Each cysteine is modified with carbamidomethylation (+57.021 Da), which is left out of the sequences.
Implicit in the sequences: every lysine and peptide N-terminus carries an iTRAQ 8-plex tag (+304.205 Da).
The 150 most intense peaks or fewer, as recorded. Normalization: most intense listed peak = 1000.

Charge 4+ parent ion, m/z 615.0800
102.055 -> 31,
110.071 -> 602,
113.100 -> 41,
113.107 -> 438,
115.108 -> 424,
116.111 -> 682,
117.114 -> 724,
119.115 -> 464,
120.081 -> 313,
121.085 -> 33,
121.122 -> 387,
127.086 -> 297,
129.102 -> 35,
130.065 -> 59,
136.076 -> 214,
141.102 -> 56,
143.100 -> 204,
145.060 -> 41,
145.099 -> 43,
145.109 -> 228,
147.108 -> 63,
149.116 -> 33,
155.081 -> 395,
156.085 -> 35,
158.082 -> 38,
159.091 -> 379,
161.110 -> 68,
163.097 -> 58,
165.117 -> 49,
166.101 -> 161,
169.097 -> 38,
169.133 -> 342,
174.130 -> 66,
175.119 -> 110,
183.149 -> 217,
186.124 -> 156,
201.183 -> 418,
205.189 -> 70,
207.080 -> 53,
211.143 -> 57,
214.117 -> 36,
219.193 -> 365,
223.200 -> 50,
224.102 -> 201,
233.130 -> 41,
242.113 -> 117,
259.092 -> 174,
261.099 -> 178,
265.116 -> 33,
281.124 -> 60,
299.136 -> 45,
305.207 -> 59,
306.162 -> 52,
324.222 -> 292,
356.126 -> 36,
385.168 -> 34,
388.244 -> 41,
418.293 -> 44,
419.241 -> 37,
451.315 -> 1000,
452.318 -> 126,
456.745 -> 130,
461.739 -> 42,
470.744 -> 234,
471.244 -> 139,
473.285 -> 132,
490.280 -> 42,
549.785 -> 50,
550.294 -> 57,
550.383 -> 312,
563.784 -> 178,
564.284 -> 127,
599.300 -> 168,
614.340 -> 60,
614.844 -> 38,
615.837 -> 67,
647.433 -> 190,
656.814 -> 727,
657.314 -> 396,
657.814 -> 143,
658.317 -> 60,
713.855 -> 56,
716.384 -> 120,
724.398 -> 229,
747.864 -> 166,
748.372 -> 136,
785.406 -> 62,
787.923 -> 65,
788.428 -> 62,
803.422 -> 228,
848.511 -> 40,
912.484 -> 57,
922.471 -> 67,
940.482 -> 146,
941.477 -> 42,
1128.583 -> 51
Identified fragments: 451.315 is y1 +K, 550.383 is y2 +V, 647.433 is y3 +P, 324.222 is y3(2+), 848.511 is y6 +GSG, 473.285 is y7(2+) +P, 716.384 is b3 +TYF, 803.422 is b4 +S, 940.482 is b5 +H, 470.744 is b5(2+), 563.784 is b6(2+) +W, 599.300 is b7(2+) +A, 656.814 is b8(2+) +D, 785.406 is b4-H2O, 922.471 is b5-H2O, 461.739 is b5-H2O(2+), 747.864 is b10-H2O(2+), 912.484 is a5, 127.086 is internal PG-CO, 145.060 is internal GS, 155.081 is internal PG, 224.102 is internal SPG-H2O, 242.113 is internal SPG, 299.136 is internal PGSG, 110.071 is immonium H, 136.076 is immonium Y, 159.091 is immonium W, 113.107 is reporter, 115.108 is reporter, 116.111 is reporter, 117.114 is reporter, 119.115 is reporter, 121.122 is reporter, 156.085 is internal PG+i, 452.318 is y1+i, 471.244 is b5(2+)+i, 564.284 is b6(2+)+i, 657.314 is b8(2+)+i, 657.814 is b8(2+)+2i, 658.317 is b8(2+)+3i, 748.372 is b10-H2O(2+)+i, 941.477 is b5+i
Call: TYFSHWADLSPGSGPVK - 0.99
Molecular formula: C100[13C]14H169N27[15N]2O31
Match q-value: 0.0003
Protein match: Hemoglobin subunit alpha (Q8JH84)
Neutral mass: 2456.291 Da

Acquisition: Proteins were proteolysed with trypsin. Which instrument? Q Exactive.